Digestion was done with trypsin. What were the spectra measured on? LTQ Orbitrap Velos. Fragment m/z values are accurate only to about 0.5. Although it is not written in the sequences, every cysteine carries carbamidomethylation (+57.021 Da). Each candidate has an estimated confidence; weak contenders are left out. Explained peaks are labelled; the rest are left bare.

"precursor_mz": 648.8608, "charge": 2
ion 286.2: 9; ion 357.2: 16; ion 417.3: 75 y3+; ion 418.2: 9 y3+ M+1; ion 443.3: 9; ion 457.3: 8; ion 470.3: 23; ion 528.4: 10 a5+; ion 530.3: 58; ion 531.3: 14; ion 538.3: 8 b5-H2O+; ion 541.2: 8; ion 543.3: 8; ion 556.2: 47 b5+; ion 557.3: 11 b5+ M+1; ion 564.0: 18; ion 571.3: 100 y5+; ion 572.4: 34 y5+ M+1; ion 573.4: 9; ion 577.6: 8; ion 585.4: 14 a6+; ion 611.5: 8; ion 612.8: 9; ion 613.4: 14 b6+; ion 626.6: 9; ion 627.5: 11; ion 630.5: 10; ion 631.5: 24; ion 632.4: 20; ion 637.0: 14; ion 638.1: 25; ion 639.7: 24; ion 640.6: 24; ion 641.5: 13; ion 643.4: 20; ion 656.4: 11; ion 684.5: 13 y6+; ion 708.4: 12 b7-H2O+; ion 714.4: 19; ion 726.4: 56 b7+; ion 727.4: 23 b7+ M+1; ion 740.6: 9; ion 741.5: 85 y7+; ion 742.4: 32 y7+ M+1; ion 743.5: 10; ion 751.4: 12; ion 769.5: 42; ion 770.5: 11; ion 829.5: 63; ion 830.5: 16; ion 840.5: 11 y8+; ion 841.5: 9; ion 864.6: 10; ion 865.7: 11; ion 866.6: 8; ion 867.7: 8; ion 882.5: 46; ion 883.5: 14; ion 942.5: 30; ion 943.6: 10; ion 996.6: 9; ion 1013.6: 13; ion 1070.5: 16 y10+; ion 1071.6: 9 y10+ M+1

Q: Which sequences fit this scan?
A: LLDDVGLPGELR 0.99

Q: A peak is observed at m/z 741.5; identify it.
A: The signal at m/z 741.5 corresponds to y7+, namely the last 7 residues (GLPGELR), charge 1+.